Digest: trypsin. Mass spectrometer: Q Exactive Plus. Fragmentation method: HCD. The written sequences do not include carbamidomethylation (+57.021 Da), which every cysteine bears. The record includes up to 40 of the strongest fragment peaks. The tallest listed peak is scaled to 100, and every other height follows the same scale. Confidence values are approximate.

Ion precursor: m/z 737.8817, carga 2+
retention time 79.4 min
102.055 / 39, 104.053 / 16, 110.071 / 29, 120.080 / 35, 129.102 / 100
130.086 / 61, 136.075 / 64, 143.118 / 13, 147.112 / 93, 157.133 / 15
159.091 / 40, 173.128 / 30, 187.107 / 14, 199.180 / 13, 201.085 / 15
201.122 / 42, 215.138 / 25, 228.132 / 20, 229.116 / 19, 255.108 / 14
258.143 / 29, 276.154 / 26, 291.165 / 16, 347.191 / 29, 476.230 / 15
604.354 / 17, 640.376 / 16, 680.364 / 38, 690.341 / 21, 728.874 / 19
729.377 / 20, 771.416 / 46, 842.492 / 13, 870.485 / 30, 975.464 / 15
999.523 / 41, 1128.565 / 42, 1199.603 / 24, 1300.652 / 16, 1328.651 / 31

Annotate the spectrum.
- y1+, 147.112
- y2+, 276.154
- y3+, 347.191
- y12++, 680.364
- b6+, 640.376
- b7+, 771.416
- b10+, 1128.565
- b11+, 1199.603
- b12+, 1328.651
- y1-H2O+, 129.102
- y1-NH3+, 130.086
- y2-H2O+, 258.143
- b2-NH3+, 255.108
- a12+, 1300.652
- precursor-H2O++, 728.874
- internal AE, 201.085
- Imm-E, 102.055
- Imm-M, 104.053
- precursor-H2O++ M+1, 729.377

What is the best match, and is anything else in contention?
1) DRIALAMIEDAEK (highly likely, 90%)
2) DRIALAMIDEAEK (less likely, 5%)
Two adjacent residues could be the other way round.